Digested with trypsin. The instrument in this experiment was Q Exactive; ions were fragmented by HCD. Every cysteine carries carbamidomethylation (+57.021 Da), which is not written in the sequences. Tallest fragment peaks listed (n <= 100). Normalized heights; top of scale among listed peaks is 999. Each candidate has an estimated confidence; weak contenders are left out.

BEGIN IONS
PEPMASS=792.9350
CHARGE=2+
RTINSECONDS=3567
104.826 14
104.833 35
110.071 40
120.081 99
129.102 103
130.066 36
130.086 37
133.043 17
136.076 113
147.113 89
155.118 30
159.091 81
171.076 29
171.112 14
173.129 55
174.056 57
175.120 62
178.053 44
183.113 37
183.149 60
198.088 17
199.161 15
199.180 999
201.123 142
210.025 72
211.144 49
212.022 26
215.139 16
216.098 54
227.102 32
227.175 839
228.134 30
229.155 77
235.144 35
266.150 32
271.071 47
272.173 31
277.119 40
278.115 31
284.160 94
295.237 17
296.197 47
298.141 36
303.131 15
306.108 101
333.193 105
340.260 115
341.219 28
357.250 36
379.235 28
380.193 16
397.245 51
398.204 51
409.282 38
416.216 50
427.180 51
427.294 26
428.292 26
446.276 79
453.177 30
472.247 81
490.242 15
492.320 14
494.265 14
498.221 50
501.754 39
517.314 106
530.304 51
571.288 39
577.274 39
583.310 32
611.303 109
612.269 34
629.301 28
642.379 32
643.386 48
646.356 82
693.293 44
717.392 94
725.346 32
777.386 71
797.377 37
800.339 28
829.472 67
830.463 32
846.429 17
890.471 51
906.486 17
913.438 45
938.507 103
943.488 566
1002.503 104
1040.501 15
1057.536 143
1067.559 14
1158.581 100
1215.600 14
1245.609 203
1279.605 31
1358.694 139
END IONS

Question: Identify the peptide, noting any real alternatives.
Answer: LILSTNPEAEALWK
Probability correct: 0.99

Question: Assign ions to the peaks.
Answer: 199.180 a2; 227.175 b2; 943.488 y8; 1245.609 y11; 1057.536 y9; 201.123 internal LS; 1358.694 y12; 340.260 b3; 611.303 internal PEAEAL; 517.314 y4; 333.193 y2; 129.102 y1-H2O; 1158.581 y10; 717.392 y6; 147.113 y1; 646.356 y5; 159.091 imm. W; 472.247 y8 2+; 446.276 y3; 173.129 internal LS-CO; 216.098 internal TN; 427.180 internal PEAE; 498.221 internal PEAEA; 416.216 internal LSTN; 409.282 b4-H2O; 183.113 internal LS-H2O; 130.086 y1-NH3; 298.141 internal PEA; 642.379 b6; 227.102 internal PE; 427.294 b4; 846.429 y7; 198.088 internal TN-H2O; 303.131 internal STN; 1040.501 y9-NH3

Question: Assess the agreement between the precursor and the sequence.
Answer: The calculated m/z equals 792.9352; accordingly, the error equals -0.3 ppm.

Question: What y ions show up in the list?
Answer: y1, y2, y3, y4, y5, y6, y7, y8, y9, y10, y11 and y12.

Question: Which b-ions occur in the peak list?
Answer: b2, b3, b4 and b6.